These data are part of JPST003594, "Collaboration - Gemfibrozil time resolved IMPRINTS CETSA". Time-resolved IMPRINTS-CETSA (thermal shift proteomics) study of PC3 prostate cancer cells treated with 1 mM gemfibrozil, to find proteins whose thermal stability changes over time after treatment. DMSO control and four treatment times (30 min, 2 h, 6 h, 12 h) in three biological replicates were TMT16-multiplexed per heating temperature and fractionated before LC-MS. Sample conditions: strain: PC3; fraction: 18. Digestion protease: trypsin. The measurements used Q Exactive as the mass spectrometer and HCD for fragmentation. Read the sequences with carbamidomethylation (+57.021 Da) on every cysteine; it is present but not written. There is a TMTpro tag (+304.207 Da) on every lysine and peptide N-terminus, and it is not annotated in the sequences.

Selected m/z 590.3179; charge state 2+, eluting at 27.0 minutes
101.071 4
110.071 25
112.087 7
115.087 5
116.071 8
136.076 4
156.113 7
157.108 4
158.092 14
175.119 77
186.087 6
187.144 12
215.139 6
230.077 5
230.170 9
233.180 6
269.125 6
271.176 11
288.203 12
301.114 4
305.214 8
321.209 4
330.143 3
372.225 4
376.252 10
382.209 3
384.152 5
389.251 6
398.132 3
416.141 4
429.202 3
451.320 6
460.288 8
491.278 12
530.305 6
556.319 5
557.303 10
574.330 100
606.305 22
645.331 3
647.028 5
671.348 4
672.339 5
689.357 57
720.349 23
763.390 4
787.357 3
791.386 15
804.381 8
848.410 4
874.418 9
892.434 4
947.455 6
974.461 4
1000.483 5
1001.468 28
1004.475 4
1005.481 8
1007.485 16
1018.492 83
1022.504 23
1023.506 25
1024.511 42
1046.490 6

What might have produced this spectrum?
ADDNATIR, probability 99%

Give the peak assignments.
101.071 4 ?
110.071 25 ?
112.087 7 R-NH3 immonium
115.087 5 ?
116.071 8 ?
136.076 4 ?
156.113 7 ?
157.108 4 y1-H2O
158.092 14 y1-NH3
175.119 77 y1
186.087 6 int NA
187.144 12 int TI-CO
215.139 6 int TI
230.077 5 int DN
230.170 9 ?
233.180 6 ?
269.125 6 ?
271.176 11 y2-NH3
288.203 12 y2
301.114 4 int DNA
305.214 8 tag ion
321.209 4 ?
330.143 3 ?
372.225 4 y3-NH3
376.252 10 b1
382.209 3 ?
384.152 5 ?
389.251 6 y3
398.132 3 ?
416.141 4 int DDNA
429.202 3 ?
451.320 6 ?
460.288 8 y4
491.278 12 b2
530.305 6 ?
556.319 5 y5-H2O
557.303 10 y5-NH3
574.330 100 y5
606.305 22 b3
645.331 3 ?
647.028 5 ?
671.348 4 y6-H2O
672.339 5 ?
689.357 57 y6
720.349 23 b4
763.390 4 a5
787.357 3 y7-NH3
791.386 15 b5
804.381 8 y7
848.410 4 ?
874.418 9 b6-H2O
892.434 4 b6
947.455 6 ?
974.461 4 ?
1000.483 5 ?
1001.468 28 ?
1004.475 4 ?
1005.481 8 ?
1007.485 16 ?
1018.492 83 ?
1022.504 23 ?
1023.506 25 ?
1024.511 42 ?
1046.490 6 ?

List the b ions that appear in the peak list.
b1, b2, b3, b4, b5 and b6.

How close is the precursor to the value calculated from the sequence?
The deviation from the calculated m/z of 590.3181 is -0.3 ppm.